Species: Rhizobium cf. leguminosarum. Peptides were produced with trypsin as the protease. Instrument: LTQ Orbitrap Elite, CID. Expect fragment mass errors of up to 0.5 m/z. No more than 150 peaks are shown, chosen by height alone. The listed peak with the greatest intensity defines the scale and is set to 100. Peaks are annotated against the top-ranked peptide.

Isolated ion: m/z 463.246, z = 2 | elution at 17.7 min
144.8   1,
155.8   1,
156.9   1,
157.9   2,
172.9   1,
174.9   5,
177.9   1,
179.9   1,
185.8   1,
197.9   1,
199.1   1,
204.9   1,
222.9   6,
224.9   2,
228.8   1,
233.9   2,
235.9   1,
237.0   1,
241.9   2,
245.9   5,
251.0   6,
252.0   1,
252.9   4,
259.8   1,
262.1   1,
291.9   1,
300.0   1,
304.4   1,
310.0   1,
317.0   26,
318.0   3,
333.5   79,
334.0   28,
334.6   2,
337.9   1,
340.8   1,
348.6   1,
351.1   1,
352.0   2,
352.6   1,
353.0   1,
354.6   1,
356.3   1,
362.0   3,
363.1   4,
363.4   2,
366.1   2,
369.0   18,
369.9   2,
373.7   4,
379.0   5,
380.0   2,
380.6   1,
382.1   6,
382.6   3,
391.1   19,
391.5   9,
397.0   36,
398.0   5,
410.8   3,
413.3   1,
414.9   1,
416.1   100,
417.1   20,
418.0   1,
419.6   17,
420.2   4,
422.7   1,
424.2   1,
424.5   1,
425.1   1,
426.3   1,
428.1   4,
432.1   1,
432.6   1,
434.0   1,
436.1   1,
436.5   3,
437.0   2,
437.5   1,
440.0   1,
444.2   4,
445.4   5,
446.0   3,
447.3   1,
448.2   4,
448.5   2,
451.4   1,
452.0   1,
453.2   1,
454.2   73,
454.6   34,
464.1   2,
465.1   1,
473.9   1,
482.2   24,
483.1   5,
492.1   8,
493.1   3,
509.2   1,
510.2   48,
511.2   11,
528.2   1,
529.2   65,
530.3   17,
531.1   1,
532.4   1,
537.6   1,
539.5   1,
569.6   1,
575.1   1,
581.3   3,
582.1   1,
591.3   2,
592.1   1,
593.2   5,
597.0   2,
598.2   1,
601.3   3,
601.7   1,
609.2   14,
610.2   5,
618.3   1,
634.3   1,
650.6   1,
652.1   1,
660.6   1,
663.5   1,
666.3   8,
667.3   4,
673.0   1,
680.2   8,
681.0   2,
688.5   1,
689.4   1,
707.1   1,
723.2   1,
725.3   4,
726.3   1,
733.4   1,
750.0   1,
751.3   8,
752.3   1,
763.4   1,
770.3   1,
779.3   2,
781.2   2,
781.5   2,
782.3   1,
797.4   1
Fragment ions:
317.0  y(3)
333.5  y(6)(2+)
369.0  a(4)
379.0  b(4)-H2O
380.0  b(4)-H2O isotope
391.1  y(7)(2+)
397.0  b(4)
398.0  b(4) isotope
416.1  y(4)
417.1  y(4) isotope
419.6  y(8)(2+)
454.2  parent-H2O(2+)
482.2  a(5)
492.1  b(5)-H2O
493.1  b(5)-H2O isotope
510.2  b(5)
511.2  b(5) isotope
529.2  y(5)
530.3  y(5) isotope
609.2  b(6)
610.2  b(6) isotope
666.3  y(6)
667.3  y(6) isotope
680.2  b(7)
681.0  b(7) isotope
751.3  b(8)
752.3  b(8) isotope
Suggested sequence: SGDHIVAAR
Conf.: firm
Modified residues: none | Neutral mass: 924.477 Da | Residues the ladder does not order: none